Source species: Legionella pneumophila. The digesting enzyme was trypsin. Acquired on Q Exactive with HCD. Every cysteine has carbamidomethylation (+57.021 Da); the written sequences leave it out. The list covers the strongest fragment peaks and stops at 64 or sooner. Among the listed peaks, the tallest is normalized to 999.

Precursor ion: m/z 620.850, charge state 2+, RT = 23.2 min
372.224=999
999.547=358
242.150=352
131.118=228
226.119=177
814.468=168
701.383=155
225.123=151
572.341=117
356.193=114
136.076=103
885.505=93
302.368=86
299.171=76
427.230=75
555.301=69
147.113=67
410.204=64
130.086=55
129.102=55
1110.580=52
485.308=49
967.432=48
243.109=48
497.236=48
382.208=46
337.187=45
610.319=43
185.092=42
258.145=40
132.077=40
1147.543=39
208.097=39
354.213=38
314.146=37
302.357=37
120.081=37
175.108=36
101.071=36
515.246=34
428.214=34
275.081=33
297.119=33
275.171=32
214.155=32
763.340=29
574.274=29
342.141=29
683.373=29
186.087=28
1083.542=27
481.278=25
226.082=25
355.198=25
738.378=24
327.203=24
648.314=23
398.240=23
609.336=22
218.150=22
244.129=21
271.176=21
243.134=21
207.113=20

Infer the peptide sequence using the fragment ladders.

At charge 2+, a precursor m/z of 620.850 gives a neutral mass of 1239.685 Da.

We read the y series from the C-terminus, starting from water plus a proton (19.018):
y1 147.113: +128.095 = K
y2 275.171: +128.058 = Q
y3 372.224: +97.053 = P
y4 485.308: +113.084 = L/I
y5 572.341: +87.033 = S
y6 701.383: +129.042 = E
y7 814.468: +113.085 = L/I
y8 885.505: +71.037 = A
y9 999.547: +114.042 = N
Spacing between the final y ion and MH+: 241.15 = tentatively L/I + Q, order unknown

Reading the b ions from the N-terminus, with a proton (1.007) as the start:
b2 242.150: +241.143 = tentatively L/I + Q, order unknown
b3 356.193: +114.043 = N
b4 427.230: +71.037 = A

Sequence with mass gaps: {241.143}NALESLPQK. I and L are not distinguished.

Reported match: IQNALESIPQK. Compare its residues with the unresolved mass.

IQ accounts for the 241.143 gap (calc. 241.143).
Peptide mass: 1239.682 Da (calculated).

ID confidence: 99%
Annotated peaks:
ion	m/z
y3	372.224
y9	999.547
b2	242.150
PQ internal	226.119
y7	814.468
y6	701.383
b2-NH3	225.123
y5	572.341
b3	356.193
y8	885.505
NAL internal	299.171
b4	427.230
y10-H2O++	555.301
y1	147.113
b4-NH3	410.204
y1-NH3	130.086
y1-H2O	129.102
y10-NH3	1110.580
y4	485.308
QN internal	243.109
y2-NH3	258.145
y3-H2O	354.213
QNA internal	314.146
imm(Q)	101.071
NALE internal	428.214
y2	275.171
a2	214.155
y6-H2O	683.373
NA internal	186.087
y3-NH3	355.198
b7-H2O	738.378
LE internal	243.134